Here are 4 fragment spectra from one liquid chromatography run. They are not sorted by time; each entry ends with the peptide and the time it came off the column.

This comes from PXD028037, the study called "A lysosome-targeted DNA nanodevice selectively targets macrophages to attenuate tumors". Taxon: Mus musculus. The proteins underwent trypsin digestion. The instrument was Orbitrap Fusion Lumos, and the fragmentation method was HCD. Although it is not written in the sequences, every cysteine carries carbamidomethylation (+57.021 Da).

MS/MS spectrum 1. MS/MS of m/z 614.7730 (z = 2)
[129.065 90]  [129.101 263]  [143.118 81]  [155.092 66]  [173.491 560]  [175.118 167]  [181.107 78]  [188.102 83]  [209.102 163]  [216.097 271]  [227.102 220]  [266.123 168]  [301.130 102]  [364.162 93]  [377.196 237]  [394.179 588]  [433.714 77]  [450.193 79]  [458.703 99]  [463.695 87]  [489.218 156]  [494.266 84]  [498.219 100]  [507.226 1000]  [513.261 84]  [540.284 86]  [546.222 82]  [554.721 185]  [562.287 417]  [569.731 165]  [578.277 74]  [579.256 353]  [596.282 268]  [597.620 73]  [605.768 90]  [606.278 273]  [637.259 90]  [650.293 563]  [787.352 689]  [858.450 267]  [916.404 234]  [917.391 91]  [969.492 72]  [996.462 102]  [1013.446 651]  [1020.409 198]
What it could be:
* TNPEHASDAMR	0.99
Fragment annotation: 175.118 is y1, 377.196 is y3, 787.352 is y7, 394.179 is y7++, 916.404 is y8, 458.703 is y8++, 1013.446 is y9, 507.226 is y9++, 216.097 is b2, 579.256 is b5, 650.293 is b6, 450.193 is y8-NH3++, 498.219 is y9-H2O++, 188.102 is a2, 605.768 is parent-H2O++, 181.107 is int. HA-CO, 209.102 is int. HA, 227.102 is int. PE, 364.162 is int. PEH, 637.259 is int. PEHASD
Retention time: 19.7 min

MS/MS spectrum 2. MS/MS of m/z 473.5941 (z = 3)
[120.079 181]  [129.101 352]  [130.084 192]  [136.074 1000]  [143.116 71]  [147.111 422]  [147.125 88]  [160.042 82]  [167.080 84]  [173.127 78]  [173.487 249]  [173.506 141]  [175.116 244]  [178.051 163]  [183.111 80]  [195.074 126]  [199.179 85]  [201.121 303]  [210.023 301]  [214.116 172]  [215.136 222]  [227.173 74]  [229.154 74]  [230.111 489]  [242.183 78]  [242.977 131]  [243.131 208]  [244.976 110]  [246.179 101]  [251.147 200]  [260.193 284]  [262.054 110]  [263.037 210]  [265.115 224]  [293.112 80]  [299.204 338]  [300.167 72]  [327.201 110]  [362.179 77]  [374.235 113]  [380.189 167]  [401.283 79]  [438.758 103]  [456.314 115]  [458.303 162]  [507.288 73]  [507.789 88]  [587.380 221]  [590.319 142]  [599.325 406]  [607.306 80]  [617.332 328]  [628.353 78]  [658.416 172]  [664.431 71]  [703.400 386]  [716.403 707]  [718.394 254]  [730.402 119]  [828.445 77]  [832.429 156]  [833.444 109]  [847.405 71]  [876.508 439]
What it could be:
* YELHPDKYILK	0.99
Fragment annotation: 147.111 is y1, 260.193 is y2, 664.431 is y5, 876.508 is y7, 438.758 is y7++, 507.288 is y8++, 628.353 is y10++, 293.112 is b2, 129.101 is y1-H2O, 130.084 is y1-NH3, 242.183 is y2-H2O, 265.115 is a2, 362.179 is int. ELH-H2O, 380.189 is int. ELH, 730.402 is int. PDKYIL, 136.074 is Y immonium, 507.789 is y8++ M+1
Retention time: 80.9 min

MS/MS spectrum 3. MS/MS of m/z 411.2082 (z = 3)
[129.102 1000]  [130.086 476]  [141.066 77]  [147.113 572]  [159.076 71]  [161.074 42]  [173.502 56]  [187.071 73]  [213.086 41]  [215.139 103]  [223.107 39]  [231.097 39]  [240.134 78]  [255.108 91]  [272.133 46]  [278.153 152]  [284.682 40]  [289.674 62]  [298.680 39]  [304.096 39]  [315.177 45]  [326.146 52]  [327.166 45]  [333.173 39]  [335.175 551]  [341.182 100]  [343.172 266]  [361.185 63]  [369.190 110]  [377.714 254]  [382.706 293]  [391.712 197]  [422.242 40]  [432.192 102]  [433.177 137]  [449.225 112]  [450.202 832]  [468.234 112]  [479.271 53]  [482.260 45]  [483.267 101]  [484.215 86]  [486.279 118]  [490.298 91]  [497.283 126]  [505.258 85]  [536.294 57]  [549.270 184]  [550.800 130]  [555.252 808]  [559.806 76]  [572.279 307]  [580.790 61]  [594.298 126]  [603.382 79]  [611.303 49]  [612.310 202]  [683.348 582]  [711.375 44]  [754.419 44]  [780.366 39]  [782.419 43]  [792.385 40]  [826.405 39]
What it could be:
* ADRPDKVN[Deamidated]GMK	0.99
Fragment annotation: 147.113 is y1, 278.153 is y2, 335.175 is y3, 450.202 is y4, 549.270 is y5, 792.385 is y7, 580.790 is y10++, 187.071 is b2, 343.172 is b3, 555.252 is b5, 683.348 is b6, 782.419 is b7, 391.712 is b7++, 449.225 is b8++, 129.102 is y1-H2O, 130.086 is y1-NH3, 432.192 is y4-H2O, 433.177 is y4-NH3, 572.279 is y10-NH3++, 326.146 is b3-NH3, 333.173 is b6-H2O++, 382.706 is b7-H2O++, 159.076 is a2, 315.177 is a3, 754.419 is a7, 213.086 is int. PD, 272.133 is int. DR, 304.096 is int. N[Deamidated]GM, 341.182 is int. PDK, 369.190 is int. DRP, 484.215 is int. DRPD, 497.283 is int. RPDK
Retention time: 18.2 min

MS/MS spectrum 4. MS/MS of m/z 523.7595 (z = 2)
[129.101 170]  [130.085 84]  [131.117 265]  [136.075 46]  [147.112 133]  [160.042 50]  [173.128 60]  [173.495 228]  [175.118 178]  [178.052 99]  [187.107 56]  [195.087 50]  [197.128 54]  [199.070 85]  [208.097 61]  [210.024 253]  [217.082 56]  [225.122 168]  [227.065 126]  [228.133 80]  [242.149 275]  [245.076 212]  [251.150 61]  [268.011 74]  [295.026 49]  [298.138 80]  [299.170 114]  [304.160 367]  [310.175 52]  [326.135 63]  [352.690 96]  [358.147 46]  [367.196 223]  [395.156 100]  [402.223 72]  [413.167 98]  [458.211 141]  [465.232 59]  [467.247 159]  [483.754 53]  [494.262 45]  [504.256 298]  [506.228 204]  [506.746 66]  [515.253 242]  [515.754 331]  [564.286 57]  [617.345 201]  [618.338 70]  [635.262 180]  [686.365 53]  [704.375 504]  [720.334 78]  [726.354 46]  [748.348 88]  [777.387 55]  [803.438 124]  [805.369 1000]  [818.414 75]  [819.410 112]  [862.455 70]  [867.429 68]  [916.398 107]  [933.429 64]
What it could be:
* LQGLESDER	0.99
Fragment annotation: 175.118 is y1, 304.160 is y2, 506.228 is y4, 635.262 is y5, 748.348 is y6, 805.369 is y7, 933.429 is y8, 242.149 is b2, 299.170 is b3, 916.398 is y8-NH3, 458.211 is y8-H2O++, 225.122 is b2-NH3, 515.253 is parent-NH3++
Retention time: 39.0 min